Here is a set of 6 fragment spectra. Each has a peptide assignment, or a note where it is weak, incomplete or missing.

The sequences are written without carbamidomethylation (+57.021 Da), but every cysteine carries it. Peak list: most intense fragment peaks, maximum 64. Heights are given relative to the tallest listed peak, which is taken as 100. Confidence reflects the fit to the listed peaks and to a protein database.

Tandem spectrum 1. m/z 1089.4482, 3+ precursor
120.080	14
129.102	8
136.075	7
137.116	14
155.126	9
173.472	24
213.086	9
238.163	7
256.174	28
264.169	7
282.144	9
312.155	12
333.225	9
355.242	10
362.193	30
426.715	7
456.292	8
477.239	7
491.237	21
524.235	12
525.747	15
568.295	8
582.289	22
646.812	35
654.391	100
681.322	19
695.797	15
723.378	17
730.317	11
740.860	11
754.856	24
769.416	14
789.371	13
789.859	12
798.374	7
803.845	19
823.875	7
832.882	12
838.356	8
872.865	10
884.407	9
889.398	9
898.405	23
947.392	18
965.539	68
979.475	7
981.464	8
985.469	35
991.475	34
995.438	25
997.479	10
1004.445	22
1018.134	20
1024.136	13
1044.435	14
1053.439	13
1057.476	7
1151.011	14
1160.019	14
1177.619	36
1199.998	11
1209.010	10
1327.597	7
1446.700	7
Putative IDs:
* R(+10)R(+10)QFDEES(ph)LES(ph)FSS(ph)MPDPVDPTTVTK(+8) (45%)
* R(+10)R(+10)QFDEES(ph)LES(ph)FS(ph)SMPDPVDPTTVTK(+8) (45%)
* R(+10)R(+10)QFDEES(ph)LESFS(ph)S(ph)MPDPVDPTTVTK(+8) (5%)
These differ only in where the modification sits.
From protein: Pericentriolar material 1 protein (PCM1, Q15154)
Fragment assignments for the first candidate: y(1) 155.126, y(2) 256.174, y(3) 355.242, y(4) 456.292, y(6) 654.391, y(7) 769.416, y(9) 965.539, y(11) 1177.619, b(2) 333.225, b(5) 723.378, b(5)^2 362.193, b(6)^2 426.715, b(7) 981.464, b(7)^2 491.237, b(10)^2 695.797, y(1)-18 137.116, y(2)-18 238.163, y(2)-17^2 120.080, b(8)-98^2 525.747, b(9)-98^2 582.289, b(10)-98^2 646.812, b(12)-98^2 803.845, internal PD 213.086, internal DPV 312.155, internal PDPVD 524.235

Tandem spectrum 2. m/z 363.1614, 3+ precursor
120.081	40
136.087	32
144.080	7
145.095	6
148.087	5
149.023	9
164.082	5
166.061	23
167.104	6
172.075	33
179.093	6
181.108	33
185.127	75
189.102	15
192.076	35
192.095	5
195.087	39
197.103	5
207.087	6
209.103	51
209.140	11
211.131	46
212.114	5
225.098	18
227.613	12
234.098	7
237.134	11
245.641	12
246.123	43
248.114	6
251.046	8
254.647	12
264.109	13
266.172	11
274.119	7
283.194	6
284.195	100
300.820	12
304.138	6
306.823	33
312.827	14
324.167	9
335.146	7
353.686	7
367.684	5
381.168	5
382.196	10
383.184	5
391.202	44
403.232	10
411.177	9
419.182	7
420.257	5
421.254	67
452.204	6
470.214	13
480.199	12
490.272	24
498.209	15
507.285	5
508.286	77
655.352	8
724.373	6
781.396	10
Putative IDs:
* AHGS(ph)FSHVR(+10) (99%)
Precursor error: -1.1 ppm
From protein: EH domain-binding protein 1-like protein 1 (EHBP1L1, Q8N3D4)
Fragment assignments: y(1) 185.127, y(2) 284.195, y(3) 421.254, y(3)^2 211.131, y(4) 508.286, y(4)^2 254.647, y(5) 655.352, b(2) 209.103, y(4)-18 490.272, y(4)-18^2 245.641, y(6)-98 724.373, y(7)-98 781.396, y(7)-98^2 391.202, b(3)-18 248.114, b(4)-98 335.146, a(2) 181.108, internal HG 195.087, internal SH-28 197.103, internal SH-18 207.087, internal HV-28 209.140, internal SH 225.098, internal HV 237.134, internal SHV 324.167, Imm-F 120.081

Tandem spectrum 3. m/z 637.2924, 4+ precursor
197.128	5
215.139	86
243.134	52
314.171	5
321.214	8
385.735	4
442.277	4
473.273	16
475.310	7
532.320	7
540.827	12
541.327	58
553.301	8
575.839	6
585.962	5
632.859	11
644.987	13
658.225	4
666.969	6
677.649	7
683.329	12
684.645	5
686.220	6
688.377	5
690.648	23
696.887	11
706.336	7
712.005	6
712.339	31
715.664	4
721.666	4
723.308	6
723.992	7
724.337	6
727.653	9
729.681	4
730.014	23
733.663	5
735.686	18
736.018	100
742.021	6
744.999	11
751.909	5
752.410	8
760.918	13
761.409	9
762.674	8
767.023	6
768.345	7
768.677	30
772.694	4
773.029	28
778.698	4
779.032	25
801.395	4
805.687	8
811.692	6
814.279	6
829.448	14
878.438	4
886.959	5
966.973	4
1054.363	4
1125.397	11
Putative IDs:
* LEASDCDHQQNS(ph)PTLER(+10)PGR(+10)K(+8) (98%)
Precursor error: +1.2 ppm
From protein: Nicotinamide/nicotinic acid mononucleotide adenylyltransferase 1 (NMNAT1, Q9HAN9)
Fragment assignments: y(4) 475.310, y(5)^2 321.214, y(6)^2 385.735, y(7)^2 442.277, y(9)^2 541.327, y(14)^2 878.438, y(14)^3 585.962, y(16)^3 677.649, y(18)^3 744.999, y(19)^3 768.677, y(20)^3 811.692, b(2) 243.134, b(3) 314.171, y(9)-18^2 532.320, y(10)-98^2 575.839, y(11)-98^2 632.859, y(12)-98^2 696.887, y(13)-98^2 760.918, y(13)-17^2 801.395, y(14)-98^2 829.448, y(15)-98^2 886.959, y(16)-98^2 966.973, a(2) 215.139, y(13)-98^2 M+1 761.409

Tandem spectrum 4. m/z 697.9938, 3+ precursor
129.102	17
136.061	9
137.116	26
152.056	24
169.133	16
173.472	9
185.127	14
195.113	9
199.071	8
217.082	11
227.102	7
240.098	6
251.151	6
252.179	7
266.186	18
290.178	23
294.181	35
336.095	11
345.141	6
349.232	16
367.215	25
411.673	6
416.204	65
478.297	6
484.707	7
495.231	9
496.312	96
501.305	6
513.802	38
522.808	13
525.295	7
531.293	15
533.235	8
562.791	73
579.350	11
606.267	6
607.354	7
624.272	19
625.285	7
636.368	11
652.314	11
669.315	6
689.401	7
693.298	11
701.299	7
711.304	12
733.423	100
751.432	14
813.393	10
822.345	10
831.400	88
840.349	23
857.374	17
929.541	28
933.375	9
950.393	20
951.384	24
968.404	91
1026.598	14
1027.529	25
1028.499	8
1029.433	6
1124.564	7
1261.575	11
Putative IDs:
* K(+8)DNEESEQPPVPGT(ph)PTLR(+10) (99%)
Precursor error: -2.1 ppm
From protein: ATP-binding cassette sub-family C member 4 (ABCC4, O15439)
Fragment assignments: y(1) 185.127, y(4) 496.312, y(7) 831.400, y(7)^2 416.204, y(9) 1027.529, y(10) 1124.564, y(10)^2 562.791, b(4) 495.231, b(5) 624.272, b(6) 711.304, b(7) 840.349, b(8) 968.404, b(8)^2 484.707, b(9)^2 533.235, b(11) 1261.575, y(4)-18 478.297, y(5)-98 579.350, y(5)-98^2 290.178, y(6)-98 636.368, y(7)-98 733.423, y(7)-18 813.393, y(7)-98^2 367.215, y(9)-98 929.541, y(10)-98 1026.598, y(10)-98^2 513.802, b(5)-18 606.267, b(6)-18 693.298, b(7)-18^2 411.673, b(8)-18 950.393, b(8)-17 951.384, internal PP 195.113, internal ES-18 199.071, internal ES 217.082, internal PPV 294.181, internal PGT(ph) 336.095, internal SEQ 345.141, b(5) M+1 625.285

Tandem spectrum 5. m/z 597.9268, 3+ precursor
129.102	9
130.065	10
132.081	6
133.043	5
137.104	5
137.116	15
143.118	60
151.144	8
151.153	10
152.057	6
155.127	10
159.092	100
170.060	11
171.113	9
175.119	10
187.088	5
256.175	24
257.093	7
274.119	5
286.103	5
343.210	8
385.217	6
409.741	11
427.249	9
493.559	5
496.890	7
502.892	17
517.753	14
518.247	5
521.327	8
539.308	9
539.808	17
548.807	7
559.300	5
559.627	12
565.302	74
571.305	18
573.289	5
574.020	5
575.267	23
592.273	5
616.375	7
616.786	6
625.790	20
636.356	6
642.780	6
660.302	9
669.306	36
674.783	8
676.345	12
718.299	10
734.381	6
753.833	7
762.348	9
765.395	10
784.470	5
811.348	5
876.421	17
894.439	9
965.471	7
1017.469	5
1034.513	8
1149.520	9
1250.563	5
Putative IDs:
* GLWSTDS(ph)AEEDK(+8)ETK(+8) (99%)
Precursor error: +0.2 ppm
From protein: M-phase phosphoprotein 8 (MPHOSPH8, Q99549)
Fragment assignments: y(1) 155.127, y(2) 256.175, y(3) 385.217, y(4) 521.327, y(5) 636.356, y(6) 765.395, y(7) 894.439, y(8) 965.471, y(11)^2 674.783, y(12)^2 718.299, b(2) 171.113, b(6) 660.302, y(1)-18 137.116, y(7)-18 876.421, y(9)-98 1034.513, y(9)-98^2 517.753, y(10)-98 1149.520, y(10)-98^2 575.267, y(11)-98 1250.563, y(11)-98^2 625.790, y(12)-98^2 669.306, y(13)-98^2 762.348, a(2) 143.118, internal WS 274.119, Imm-W 159.092, y(9)-98^2 M+1 518.247

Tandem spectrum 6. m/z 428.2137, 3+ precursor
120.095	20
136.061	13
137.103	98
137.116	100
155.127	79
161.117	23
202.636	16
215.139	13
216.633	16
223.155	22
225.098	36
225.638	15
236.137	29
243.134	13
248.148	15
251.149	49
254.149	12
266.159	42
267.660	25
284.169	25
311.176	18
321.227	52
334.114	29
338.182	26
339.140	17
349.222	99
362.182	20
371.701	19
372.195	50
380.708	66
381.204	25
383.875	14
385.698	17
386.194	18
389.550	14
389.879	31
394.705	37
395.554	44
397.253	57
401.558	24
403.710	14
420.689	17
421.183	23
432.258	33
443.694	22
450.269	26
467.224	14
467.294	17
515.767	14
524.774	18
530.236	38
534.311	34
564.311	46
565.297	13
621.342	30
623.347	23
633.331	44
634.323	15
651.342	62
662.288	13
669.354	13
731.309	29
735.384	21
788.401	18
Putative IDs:
* R(+10)S(ph)LTNSHLEK(+8) (95%)
Precursor error: -0.4 ppm
From protein: Sodium-coupled neutral amino acid symporter 1 (SLC38A1, Q9H2H9)
Fragment assignments: y(1) 155.127, y(2) 284.169, y(3) 397.253, y(4) 534.311, y(4)^2 267.660, y(5) 621.342, y(5)^2 311.176, y(6) 735.384, b(2) 334.114, b(5) 662.288, b(7)^2 443.694, y(1)-18 137.116, y(2)-18 266.159, b(2)-98 236.137, b(3)-98 349.222, b(4)-98 450.269, b(4)-18 530.236, b(4)-98^2 225.638, b(5)-98 564.311, b(6)-98 651.342, b(6)-18 731.309, b(7)-98 788.401, b(7)-98^2 394.705, b(9)-98^2 515.767, parent-98^3 395.554, internal LT 215.139, internal HL-28 223.155, internal SH 225.098, internal LE 243.134, internal HL 251.149, internal SHL 338.182, internal NSH 339.140, internal SHLE 467.224

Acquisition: Organism of origin: Homo sapiens. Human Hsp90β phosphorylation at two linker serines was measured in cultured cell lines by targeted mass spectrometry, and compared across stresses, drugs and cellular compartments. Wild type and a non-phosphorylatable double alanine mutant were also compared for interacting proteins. Analysis was carried out on Orbitrap Fusion.